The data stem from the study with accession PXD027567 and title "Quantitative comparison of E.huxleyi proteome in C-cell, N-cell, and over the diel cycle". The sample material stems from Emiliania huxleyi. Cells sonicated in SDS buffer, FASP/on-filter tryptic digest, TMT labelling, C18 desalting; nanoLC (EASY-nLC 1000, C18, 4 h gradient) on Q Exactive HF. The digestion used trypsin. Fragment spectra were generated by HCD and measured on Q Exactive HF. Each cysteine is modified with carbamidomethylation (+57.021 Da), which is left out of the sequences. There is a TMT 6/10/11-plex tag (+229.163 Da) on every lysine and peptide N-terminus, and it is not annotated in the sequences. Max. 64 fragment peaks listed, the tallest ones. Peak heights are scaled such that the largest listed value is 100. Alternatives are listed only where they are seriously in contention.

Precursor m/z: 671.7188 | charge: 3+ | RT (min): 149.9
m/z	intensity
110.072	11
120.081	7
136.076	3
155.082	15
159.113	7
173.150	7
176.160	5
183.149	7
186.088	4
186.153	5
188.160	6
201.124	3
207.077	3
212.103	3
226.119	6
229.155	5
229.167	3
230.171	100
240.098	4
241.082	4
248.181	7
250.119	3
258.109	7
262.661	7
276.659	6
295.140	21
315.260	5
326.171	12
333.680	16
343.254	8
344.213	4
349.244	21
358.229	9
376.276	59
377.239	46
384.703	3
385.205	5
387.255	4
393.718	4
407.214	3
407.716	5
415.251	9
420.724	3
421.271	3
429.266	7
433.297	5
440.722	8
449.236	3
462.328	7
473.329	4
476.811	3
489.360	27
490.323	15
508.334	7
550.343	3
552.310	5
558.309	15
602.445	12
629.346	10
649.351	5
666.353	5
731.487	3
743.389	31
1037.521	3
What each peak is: y1 +K (376.276); y2 +I (489.360); y3 +L (602.445); y4 +E (731.487); b1 +Q (358.229); b2 +A (429.266); b3 +E (558.309); b4 +A (629.346); b5 +N (743.389); y5-H2O++ (421.271); b9-H2O (1037.521); internal-PGA (226.119); intact tag (230.171)
Peptide: QAEANPGASVQELIK (almost certain)
PTMs: only the fixed ones | Molecular formula: C82[13C]8H151N21[15N]2O28 | Error: +1.9 ppm | Share of listed intensity explained: 43% | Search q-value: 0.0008 | Neutral mass: 2012.135 Da